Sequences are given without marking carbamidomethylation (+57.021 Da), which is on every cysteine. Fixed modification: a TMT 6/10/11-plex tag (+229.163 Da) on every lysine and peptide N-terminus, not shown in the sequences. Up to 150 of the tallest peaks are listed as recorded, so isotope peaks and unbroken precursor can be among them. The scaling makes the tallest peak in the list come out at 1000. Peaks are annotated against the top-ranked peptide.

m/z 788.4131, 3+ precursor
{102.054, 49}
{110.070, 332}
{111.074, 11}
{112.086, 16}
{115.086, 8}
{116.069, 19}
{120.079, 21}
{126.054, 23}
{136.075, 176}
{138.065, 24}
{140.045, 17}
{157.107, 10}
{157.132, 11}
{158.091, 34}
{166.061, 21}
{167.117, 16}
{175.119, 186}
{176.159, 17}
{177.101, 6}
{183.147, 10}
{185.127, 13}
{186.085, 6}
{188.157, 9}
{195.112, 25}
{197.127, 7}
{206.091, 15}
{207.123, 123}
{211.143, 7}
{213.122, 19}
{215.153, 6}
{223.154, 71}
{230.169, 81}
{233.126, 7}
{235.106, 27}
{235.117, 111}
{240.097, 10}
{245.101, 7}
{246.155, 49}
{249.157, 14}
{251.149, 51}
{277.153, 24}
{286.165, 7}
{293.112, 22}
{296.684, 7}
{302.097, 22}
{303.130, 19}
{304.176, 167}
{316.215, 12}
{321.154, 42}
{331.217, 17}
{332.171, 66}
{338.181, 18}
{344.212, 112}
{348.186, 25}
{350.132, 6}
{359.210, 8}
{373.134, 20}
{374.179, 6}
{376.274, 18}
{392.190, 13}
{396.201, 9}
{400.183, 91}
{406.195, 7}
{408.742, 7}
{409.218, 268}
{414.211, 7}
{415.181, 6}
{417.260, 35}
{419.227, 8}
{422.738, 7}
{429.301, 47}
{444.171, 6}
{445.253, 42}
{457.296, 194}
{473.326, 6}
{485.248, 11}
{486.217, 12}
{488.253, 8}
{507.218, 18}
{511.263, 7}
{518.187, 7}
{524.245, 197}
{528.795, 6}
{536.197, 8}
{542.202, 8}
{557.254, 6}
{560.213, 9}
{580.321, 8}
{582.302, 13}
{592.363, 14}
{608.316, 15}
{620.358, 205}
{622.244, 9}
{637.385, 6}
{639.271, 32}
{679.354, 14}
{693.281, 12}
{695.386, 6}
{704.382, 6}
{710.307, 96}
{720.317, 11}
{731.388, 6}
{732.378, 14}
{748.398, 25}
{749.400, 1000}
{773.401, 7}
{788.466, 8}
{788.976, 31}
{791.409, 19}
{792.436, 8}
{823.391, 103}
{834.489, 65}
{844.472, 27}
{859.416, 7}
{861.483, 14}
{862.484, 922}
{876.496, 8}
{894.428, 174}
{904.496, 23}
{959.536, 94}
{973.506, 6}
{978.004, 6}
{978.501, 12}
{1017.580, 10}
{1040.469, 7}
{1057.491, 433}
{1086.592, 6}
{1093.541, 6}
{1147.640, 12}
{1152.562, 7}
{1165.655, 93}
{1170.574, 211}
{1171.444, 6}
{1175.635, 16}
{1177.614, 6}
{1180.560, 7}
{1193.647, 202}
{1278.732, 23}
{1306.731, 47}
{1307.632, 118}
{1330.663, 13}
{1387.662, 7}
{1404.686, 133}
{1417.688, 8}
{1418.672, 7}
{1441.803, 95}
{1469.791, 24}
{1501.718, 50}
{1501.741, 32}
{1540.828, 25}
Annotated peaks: y1 +R 175.119 | y2 +Y 338.181 | y3 +A 409.218 | y4 +D 524.245 | y5 +D 639.271 | y6 +A 710.307 | y7 +I 823.391 | y8 +A 894.428 | y9 +Y 1057.491 | y10 +I 1170.574 | y11 +H 1307.632 | y12 +P 1404.686 | y13 +P 1501.741 | b1 +N 344.212 | b2 +I 457.296 | b3 +Y 620.358 | b4 +E 749.400 | b5 +L 862.484 | b6 +P 959.536 | b8 +PH 1193.647 | b9 +I 1306.731 | b10 +Y 1469.791 | b11 +A 1540.828 | b15^2 978.004 | y1-H2O 157.107 | y1-NH3 158.091 | y2-NH3 321.154 | y3-NH3 392.190 | y4-NH3 507.218 | y5-NH3 622.244 | y6-NH3 693.281 | y9-NH3 1040.469 | y10-H2O 1152.562 | y12-NH3 1387.662 | b4-H2O 731.388 | b4-NH3 732.378 | b5-H2O 844.472 | b8-H2O 1175.635 | a1 316.215 | a2 429.301 | a3 592.363 | a5 834.489 | a8 1165.655 | a9 1278.732 | a10 1441.803 | internal-AI-CO 157.132 | internal-PP-CO 167.117 | internal-LP-CO 183.147 | internal-AI 185.127 | internal-PP 195.112 | internal-PH-CO 207.123 | internal-LP 211.143 | internal-HI-CO 223.154 | internal-YA 235.106 | internal-PH 235.117 | internal-IY-CO 249.157 | internal-HI 251.149 | internal-IY 277.153 | internal-YE 293.112 | internal-ADD 302.097 | internal-PPH 332.171 | internal-DAY 350.132 | internal-ADDA 373.134 | internal-IYE 406.195 | internal-HIY 414.211 | internal-IADD 415.181 | internal-YAIA 419.227 | internal-LPPH 445.253 | internal-HIYA 485.248 | internal-PHIY 511.263 | internal-PHIYA 582.302 | internal-PPHIY 608.316 | internal-PPHIYA 679.354 | internal-PHIYAI 695.386 | immonium E 102.054 | immonium H 110.070 | immonium R-NH3 112.086 | immonium Y 136.075 | cleaved tag 230.169 | immonium H 13C 111.074 | b15^2 13C 978.501
Proposed sequence: NIYELPPHIYAIADDAYR [confident]
PTMs: only the fixed ones | Calculated monoisotopic mass: 2362.2160 Da | Precursor error: +0.6 ppm | Explained intensity: 86% | Bonds covered: 17 of 17 | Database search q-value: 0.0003 | Source protein: Uncharacterized protein (NEMVEDRAFT_v1g177548, A7RGF6) | Position in protein: 82-99

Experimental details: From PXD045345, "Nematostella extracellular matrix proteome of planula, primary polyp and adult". The sample derives from Nematostella vectensis. The sample: material: decellularized mesoglea (extracellular matrix). The protease here was trypsin. The measurements were made on Q Exactive.